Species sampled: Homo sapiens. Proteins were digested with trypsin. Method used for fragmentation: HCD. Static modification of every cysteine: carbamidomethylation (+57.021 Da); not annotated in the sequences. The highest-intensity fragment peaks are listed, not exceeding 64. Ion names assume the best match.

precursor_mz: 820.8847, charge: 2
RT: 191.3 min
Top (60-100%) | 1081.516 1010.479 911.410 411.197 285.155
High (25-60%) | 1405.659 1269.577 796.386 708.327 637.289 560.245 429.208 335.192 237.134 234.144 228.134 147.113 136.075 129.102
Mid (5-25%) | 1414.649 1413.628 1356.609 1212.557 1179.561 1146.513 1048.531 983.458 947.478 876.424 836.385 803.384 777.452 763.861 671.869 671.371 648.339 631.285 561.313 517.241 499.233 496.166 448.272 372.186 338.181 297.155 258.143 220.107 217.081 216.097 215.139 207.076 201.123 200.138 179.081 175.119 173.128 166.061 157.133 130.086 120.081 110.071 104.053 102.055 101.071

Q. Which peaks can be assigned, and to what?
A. 147.113 y1 +K, 234.144 y2 +S, 335.192 y3 +T, 448.272 y4 +L, 796.386 y7 +CST, 911.410 y8 +D, 1010.479 y9 +V, 1081.516 y10 +A, 1212.557 y11 +M, 1269.577 y12 +G, 1356.609 y13 +S, 1413.628 y14 +G, 763.861 y15^2+ +L, 228.134 b2 +(carb)-AL, 285.155 b3 +G, 372.186 b4 +S, 429.208 b5 +G, 560.245 b6 +M, 631.285 b7 +A, 129.102 y1-18, 130.086 y1-17, 411.197 b5-18, 200.138 a2, 215.139 TL internal, 258.143 LGS internal, 104.053 immonium M

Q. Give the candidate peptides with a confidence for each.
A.
  (carb)-ALGSGMAVDCSTLTSK, confident

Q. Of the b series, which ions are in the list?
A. b2, b3, b4, b5, b6 and b7.